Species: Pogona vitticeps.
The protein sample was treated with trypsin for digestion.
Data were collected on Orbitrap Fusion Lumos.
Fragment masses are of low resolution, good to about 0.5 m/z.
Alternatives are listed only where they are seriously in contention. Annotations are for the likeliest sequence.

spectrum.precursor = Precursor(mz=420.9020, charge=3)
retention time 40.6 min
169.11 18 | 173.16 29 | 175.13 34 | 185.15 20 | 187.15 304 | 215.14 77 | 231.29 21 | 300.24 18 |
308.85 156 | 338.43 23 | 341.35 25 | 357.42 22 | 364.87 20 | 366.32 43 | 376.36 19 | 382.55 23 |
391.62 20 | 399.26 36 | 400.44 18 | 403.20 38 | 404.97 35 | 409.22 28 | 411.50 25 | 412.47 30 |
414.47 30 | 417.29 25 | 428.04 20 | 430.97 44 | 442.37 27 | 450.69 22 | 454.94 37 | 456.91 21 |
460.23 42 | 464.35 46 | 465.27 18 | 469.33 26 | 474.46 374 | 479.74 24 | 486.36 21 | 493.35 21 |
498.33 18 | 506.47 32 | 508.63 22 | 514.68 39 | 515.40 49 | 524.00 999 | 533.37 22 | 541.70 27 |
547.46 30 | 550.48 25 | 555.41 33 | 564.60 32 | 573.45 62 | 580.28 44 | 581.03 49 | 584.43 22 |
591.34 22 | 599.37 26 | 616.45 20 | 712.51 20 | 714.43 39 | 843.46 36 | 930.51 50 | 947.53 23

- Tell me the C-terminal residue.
  Arginine, i.e. R.

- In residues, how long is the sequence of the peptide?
  Peptide length = 11 residues.

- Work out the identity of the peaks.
  175.13 -> y1 +R, 616.45 -> y5, 308.85 -> y5++, 366.32 -> y6++ +D, 947.53 -> y8 +SE, 474.46 -> y8++, 524.00 -> y9++ +V, 215.14 -> b2 +TL, 187.15 -> a2

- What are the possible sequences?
  TLVSEDTARIR, secure, 99%

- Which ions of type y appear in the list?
  y1, y5, y6, y8 and y9.

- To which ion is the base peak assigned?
  The ion y9++ gives the peak at m/z 524.00; it corresponds to the last 9 residues (VSEDTARIR), charge 2+.

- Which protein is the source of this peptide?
  Protein kinase C and casein kinase II substrate protein 3-like isoform X1 (LOC110078592, A0ABM5GSM1), residues 175 to 185.